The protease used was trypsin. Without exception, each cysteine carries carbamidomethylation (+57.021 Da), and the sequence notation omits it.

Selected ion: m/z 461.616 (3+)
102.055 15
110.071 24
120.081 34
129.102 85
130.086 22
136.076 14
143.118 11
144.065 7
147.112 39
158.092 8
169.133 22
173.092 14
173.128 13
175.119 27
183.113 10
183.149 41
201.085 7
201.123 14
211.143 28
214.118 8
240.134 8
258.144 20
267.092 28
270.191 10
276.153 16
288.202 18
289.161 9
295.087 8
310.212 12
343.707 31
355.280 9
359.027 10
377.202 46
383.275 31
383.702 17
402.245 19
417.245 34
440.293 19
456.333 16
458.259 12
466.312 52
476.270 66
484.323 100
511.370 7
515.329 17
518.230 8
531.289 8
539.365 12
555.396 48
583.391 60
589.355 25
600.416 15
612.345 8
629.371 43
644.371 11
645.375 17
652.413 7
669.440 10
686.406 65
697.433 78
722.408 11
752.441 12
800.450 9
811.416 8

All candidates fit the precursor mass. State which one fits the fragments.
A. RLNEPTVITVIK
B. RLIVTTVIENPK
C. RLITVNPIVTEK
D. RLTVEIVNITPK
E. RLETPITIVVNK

C, i.e. RLITVNPIVTEK. The b and y ion matches total 2 for A, 5 for B, 13 for C, 2 for D and 2 for E.

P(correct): 99%
Marked peaks: imm. E (102.06), y(1)-H2O (129.10), y(1)-NH3 (130.09), y(1) (147.11), internal TV-CO (173.13), internal TV-H2O (183.11), internal PI-CO (183.15), internal TV (201.12), internal PI (211.14), internal VN (214.12), y(2)-H2O (258.14), b(2) (270.19), y(2) (276.15), internal PIV (310.21), y(6)^2 (343.71), a(3) (355.28), y(3) (377.20), b(3) (383.28), y(4)-H2O (458.26), b(4)-H2O (466.31), y(4) (476.27), b(4) (484.32), a(5) (555.40), b(5) (583.39), y(5) (589.36), a(6) (669.44), y(6) (686.41), b(6) (697.43), y(7) (800.45)